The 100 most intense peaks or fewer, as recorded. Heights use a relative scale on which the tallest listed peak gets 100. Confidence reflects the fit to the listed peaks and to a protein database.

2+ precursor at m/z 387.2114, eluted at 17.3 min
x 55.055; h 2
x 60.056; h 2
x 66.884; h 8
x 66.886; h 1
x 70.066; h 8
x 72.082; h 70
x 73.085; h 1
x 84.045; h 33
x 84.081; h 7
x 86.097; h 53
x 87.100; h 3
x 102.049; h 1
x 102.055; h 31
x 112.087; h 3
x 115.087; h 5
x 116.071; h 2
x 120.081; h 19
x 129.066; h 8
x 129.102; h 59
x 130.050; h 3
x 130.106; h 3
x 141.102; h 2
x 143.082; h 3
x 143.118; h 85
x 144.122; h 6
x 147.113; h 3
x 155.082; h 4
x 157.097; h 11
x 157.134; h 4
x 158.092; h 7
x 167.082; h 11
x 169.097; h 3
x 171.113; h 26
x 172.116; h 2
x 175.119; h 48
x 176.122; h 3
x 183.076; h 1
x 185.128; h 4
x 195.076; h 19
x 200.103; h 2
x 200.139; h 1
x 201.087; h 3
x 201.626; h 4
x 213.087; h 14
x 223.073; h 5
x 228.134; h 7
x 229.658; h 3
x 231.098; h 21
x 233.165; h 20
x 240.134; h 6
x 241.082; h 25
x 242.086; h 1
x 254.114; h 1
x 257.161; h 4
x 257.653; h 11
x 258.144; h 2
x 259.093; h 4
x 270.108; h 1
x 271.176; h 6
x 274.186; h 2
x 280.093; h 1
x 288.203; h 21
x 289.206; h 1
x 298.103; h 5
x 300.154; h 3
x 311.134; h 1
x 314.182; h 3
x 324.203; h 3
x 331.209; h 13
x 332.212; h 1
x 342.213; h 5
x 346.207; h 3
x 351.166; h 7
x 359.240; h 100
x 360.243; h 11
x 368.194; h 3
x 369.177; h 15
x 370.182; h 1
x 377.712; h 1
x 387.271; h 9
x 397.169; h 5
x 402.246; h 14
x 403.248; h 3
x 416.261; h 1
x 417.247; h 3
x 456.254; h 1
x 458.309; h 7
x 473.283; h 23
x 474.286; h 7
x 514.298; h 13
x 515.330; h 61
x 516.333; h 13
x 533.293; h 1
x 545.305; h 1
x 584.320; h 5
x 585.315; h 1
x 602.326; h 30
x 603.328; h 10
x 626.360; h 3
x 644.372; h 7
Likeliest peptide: EEGVALR (confident)
Error: +0.4 ppm | Explained intensity: 57% | Backbone bonds with an ion: 6 of 6 | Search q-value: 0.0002 | Stretches of unproven order: none
Labelled peaks: [(359.240, "y3"), (72.082, "imm. V"), (515.330, "y5"), (129.102, "internal-GV-CO"), (86.097, "imm. L/I"), (175.119, "y1"), (84.045, "imm. E-H2O"), (102.055, "a1"), (241.082, "b2-H2O"), (231.098, "a2"), (288.203, "y2"), (516.333, "y5 iso1"), (360.243, "y3 iso1"), (157.097, "internal-GV"), (158.092, "y1-NH3"), (644.372, "y6"), (228.134, "internal-GVA"), (458.309, "y4"), (271.176, "y2-NH3"), (342.213, "y3-NH3"), (298.103, "b3-H2O"), (397.169, "b4-H2O"), (259.093, "b2"), (157.134, "internal-AL-CO"), (185.128, "internal-AL"), (229.658, "y4 2+"), (176.122, "y1 iso1"), (112.087, "imm. R-NH3"), (626.360, "y6-H2O"), (130.106, "internal-GV-CO iso1"), (87.100, "imm. L/I iso1"), (242.086, "b2-H2O iso1"), (289.206, "y2 iso1"), (73.085, "imm. V iso1")]
Likely also present: GLEAAGVR (2+), giving b2 171.113, y2 274.186, b3 300.154, y3 331.209, y4 402.246, y5 473.283, y6 602.326

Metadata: The biological material was derived from Myxococcus xanthus DK 1622. Sample details: strain: DK1622 derivative. Proteins were digested with trypsin. The peptides were measured on Q Exactive.